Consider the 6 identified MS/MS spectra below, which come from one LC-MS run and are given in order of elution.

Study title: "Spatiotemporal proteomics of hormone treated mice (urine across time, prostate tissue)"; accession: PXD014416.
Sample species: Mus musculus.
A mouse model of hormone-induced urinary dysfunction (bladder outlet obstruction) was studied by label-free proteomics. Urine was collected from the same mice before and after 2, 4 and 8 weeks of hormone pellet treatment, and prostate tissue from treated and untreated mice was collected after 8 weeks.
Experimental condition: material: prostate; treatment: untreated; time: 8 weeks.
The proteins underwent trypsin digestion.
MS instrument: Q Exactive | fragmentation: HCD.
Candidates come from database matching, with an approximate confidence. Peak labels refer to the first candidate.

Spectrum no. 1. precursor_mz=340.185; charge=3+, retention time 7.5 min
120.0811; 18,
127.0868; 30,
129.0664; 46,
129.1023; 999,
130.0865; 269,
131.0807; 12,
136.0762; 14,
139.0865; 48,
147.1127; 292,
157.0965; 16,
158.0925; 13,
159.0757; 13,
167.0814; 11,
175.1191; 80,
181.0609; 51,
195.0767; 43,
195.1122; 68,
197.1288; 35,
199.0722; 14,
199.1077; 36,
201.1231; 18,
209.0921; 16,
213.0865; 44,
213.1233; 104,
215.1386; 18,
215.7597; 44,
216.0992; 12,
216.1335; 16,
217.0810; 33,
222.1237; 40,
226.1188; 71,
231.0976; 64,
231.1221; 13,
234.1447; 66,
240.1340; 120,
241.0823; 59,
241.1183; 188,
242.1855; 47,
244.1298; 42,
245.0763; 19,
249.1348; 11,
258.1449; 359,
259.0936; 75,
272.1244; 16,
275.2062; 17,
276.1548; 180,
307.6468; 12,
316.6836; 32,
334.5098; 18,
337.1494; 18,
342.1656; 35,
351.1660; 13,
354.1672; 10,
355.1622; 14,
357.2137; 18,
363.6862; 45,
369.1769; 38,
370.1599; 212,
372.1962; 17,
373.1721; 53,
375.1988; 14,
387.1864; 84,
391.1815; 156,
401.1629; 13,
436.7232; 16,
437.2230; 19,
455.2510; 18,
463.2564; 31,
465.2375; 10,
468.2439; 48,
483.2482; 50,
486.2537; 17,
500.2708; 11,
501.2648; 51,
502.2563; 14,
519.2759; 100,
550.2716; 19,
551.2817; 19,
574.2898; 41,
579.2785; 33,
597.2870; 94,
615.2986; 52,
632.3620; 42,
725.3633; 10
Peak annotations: [(129.10, "y1-H2O"), (130.09, "y1-NH3"), (147.11, "y1"), (216.13, "internal KD-CO"), (217.08, "internal DE-CO"), (231.10, "internal EE-CO"), (240.13, "b2-H2O"), (241.08, "internal EE-H2O"), (241.12, "b2-NH3"), (242.19, "internal IK"), (244.13, "internal KD"), (245.08, "internal DE"), (258.14, "b2"), (259.09, "internal EE"), (276.15, "y2"), (316.68, "y5(2+)"), (334.51, "precursor-NH3(3+)"), (357.21, "internal IKD"), (363.69, "b6-NH3(2+)"), (369.18, "b3-H2O"), (370.16, "b3-NH3"), (372.20, "b6(2+)"), (373.17, "y3-H2O"), (387.19, "b3"), (391.18, "y3"), (436.72, "b7(2+)"), (483.25, "b4-NH3"), (486.25, "internal EIKD"), (500.27, "b4"), (501.26, "y4-H2O"), (519.28, "y4"), (632.36, "y5")]
Putative IDs: {"KEEIKDEK": 0.99}

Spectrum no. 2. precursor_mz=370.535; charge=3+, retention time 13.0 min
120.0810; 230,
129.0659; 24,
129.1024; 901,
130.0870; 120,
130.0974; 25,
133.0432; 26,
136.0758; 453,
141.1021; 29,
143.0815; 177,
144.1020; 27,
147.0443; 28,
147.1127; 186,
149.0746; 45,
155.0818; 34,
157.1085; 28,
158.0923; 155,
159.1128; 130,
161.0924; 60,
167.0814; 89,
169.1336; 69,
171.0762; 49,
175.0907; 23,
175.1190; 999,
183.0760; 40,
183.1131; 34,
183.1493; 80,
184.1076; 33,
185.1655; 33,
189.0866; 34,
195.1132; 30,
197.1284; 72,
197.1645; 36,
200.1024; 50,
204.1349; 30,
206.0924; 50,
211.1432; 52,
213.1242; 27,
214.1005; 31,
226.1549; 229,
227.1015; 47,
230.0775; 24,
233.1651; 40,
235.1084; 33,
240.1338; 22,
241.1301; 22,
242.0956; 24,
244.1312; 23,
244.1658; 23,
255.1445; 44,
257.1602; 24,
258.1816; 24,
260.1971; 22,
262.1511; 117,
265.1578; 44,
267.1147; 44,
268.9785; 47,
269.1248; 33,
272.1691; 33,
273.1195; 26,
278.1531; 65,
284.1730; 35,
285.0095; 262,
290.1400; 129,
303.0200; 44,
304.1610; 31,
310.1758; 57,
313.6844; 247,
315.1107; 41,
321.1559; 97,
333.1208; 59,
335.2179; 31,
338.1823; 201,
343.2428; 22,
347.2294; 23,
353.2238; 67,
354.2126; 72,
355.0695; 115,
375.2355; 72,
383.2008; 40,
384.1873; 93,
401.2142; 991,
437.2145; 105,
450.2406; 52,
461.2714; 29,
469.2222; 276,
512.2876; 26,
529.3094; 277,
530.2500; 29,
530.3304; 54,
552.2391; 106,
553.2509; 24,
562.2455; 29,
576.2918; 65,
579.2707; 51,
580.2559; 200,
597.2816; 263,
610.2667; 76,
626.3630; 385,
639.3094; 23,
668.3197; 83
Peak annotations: [(157.11, "y1-H2O"), (158.09, "y1-NH3"), (175.12, "y1"), (227.10, "b2"), (255.14, "y2-NH3"), (265.16, "y4(2+)"), (272.17, "y2"), (313.68, "y5(2+)"), (383.20, "y3-H2O"), (384.19, "y3-NH3"), (401.21, "y3"), (512.29, "y4-NH3"), (529.31, "y4"), (626.36, "y5")]
Putative IDs: {"EPKEPKEPR": 0.99}

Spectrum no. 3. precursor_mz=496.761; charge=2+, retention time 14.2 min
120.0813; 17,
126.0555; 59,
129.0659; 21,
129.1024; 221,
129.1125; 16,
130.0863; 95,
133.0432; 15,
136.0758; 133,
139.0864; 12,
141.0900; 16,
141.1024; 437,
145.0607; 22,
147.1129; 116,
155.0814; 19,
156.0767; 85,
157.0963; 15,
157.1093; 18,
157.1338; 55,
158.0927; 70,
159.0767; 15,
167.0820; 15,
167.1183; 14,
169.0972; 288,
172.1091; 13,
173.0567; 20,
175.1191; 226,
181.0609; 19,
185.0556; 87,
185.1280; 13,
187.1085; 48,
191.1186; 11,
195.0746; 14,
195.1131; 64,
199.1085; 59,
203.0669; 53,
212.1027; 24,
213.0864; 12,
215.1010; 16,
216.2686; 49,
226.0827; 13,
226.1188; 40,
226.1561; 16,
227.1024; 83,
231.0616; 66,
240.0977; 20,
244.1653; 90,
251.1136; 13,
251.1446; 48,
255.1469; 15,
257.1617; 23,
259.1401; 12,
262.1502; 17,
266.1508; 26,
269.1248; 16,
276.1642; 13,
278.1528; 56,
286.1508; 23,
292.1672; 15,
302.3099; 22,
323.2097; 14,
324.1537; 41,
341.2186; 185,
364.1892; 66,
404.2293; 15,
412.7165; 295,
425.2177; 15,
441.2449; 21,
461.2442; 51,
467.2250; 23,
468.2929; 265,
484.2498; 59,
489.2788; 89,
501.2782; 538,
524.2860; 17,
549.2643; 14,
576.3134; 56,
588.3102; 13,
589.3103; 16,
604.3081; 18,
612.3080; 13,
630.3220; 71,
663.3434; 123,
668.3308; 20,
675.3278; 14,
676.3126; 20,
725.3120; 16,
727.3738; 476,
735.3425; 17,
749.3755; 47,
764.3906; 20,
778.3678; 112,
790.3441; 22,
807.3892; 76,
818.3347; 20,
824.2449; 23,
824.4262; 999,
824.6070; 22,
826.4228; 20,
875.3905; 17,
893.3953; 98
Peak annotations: [(129.07, "internal GA"), (129.11, "immonium R"), (141.10, "a2"), (155.08, "internal PG"), (157.11, "y1-H2O"), (158.09, "y1-NH3"), (167.12, "internal PP-CO"), (169.10, "b2"), (175.12, "y1"), (195.11, "internal PP"), (199.11, "internal PE-CO"), (226.12, "internal PGA"), (227.10, "internal PE"), (251.14, "y5(2+)"), (259.14, "y2-NH3"), (266.15, "b3"), (276.16, "y2"), (292.17, "internal PPP"), (324.15, "internal PPE"), (364.19, "y7(2+)"), (404.23, "y4"), (412.72, "y8(2+)"), (461.24, "y9(2+)"), (484.25, "y5-NH3"), (501.28, "y5"), (549.26, "internal PPEPGA"), (612.31, "y6-H2O"), (630.32, "y6"), (727.37, "y7"), (824.43, "y8")]
Putative IDs: {"APPPEPGATR": 0.99}
Probable co-eluting peptide: VDDSSGSIGR, charge 2, m/z 496.74; its peaks: b2 215.10, y5 489.28, y6 576.31, y7 663.34, y8 778.37, y9 893.40

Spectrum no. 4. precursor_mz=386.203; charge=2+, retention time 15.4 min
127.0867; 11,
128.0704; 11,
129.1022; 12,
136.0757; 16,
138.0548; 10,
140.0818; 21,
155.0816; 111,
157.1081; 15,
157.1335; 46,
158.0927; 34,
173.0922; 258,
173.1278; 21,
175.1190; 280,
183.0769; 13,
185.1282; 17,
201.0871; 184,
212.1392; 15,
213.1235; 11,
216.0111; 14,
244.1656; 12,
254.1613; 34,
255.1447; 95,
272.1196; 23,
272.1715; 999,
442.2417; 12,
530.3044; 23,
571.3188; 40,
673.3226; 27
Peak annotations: [(157.11, "y1-H2O"), (157.13, "internal AI-CO"), (158.09, "y1-NH3"), (173.09, "a2"), (175.12, "y1"), (183.08, "b2-H2O"), (185.13, "internal AI"), (201.09, "b2"), (254.16, "y2-H2O"), (255.14, "y2-NH3"), (272.17, "y2"), (571.32, "y5")]
Putative IDs: {"AEAIDPR": 0.95}

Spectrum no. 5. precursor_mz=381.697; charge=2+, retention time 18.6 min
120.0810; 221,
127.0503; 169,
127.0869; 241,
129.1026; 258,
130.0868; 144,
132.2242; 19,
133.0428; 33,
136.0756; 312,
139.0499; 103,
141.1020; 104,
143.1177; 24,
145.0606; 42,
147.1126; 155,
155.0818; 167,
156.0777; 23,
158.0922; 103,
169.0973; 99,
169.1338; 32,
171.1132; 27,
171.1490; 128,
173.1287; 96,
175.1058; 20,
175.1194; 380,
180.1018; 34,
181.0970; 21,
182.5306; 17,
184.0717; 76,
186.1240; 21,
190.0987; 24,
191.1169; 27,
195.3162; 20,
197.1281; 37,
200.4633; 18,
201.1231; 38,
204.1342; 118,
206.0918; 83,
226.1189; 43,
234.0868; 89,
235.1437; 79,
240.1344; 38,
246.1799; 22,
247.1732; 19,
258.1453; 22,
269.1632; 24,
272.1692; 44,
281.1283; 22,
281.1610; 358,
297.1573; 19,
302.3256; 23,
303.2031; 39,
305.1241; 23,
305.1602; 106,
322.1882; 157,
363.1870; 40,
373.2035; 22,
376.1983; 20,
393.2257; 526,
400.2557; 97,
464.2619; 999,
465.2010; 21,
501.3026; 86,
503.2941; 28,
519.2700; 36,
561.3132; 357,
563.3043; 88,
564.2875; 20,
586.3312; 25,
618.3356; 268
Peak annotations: [(120.08, "immonium F"), (127.05, "b2-H2O"), (127.09, "internal GP-CO"), (141.10, "internal PA-CO"), (145.06, "b2"), (155.08, "internal GP"), (158.09, "y1-NH3"), (169.10, "internal PA"), (175.12, "y1"), (184.07, "b3-H2O"), (226.12, "internal GPA"), (240.13, "internal PAA"), (281.13, "b4-H2O"), (281.16, "y5(2+)"), (297.16, "internal GPAA"), (305.16, "y2-NH3"), (322.19, "y2"), (376.20, "y3-NH3"), (393.23, "y3"), (464.26, "y4"), (561.31, "y5"), (618.34, "y6")]
Putative IDs: {"GSGPAAFR": 0.99}

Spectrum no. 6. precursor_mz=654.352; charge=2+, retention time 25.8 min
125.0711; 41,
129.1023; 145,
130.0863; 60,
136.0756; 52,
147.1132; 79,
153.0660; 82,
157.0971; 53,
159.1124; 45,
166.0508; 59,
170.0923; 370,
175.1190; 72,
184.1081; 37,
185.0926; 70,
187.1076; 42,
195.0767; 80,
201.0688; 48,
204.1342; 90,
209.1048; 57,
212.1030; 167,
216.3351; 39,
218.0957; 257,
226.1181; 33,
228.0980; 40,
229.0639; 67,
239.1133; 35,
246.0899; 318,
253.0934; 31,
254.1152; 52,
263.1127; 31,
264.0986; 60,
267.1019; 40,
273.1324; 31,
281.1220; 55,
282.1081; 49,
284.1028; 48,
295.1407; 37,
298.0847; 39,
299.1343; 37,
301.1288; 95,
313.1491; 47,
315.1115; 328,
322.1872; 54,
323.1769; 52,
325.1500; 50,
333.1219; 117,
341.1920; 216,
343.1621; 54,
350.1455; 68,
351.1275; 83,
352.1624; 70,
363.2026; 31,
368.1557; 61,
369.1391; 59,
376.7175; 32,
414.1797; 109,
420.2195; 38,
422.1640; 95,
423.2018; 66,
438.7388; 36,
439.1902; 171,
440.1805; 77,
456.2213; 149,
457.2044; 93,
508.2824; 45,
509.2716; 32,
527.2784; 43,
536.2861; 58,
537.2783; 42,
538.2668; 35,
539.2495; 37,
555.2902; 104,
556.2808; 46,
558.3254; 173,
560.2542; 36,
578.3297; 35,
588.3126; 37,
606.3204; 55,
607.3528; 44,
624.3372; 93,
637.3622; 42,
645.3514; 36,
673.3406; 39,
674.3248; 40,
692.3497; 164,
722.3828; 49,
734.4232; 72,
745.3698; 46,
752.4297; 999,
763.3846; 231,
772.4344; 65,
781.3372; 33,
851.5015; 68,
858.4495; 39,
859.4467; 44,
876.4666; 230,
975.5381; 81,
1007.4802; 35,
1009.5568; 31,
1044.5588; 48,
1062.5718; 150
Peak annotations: [(129.10, "y1-H2O"), (130.09, "y1-NH3"), (147.11, "y1"), (184.11, "a2"), (195.08, "b2-NH3"), (212.10, "b2"), (226.12, "internal PAG"), (281.12, "b3-H2O"), (282.11, "b3-NH3"), (299.13, "b3"), (313.15, "internal PAGS"), (343.16, "internal PSSA"), (363.20, "internal PPPA"), (368.16, "b4-H2O"), (369.14, "b4-NH3"), (376.72, "y8(2+)"), (439.19, "b5-H2O"), (440.18, "b5-NH3"), (457.20, "b5"), (509.27, "internal PPAGSV"), (538.27, "b6-H2O"), (539.25, "b6-NH3"), (556.28, "b6"), (558.33, "y6"), (637.36, "y7-H2O"), (645.35, "precursor-H2O(2+)"), (734.42, "y8-H2O"), (752.43, "y8"), (851.50, "y9"), (1009.56, "y11")]
Putative IDs: {"NPSSAVPPPAGSVK": 0.90}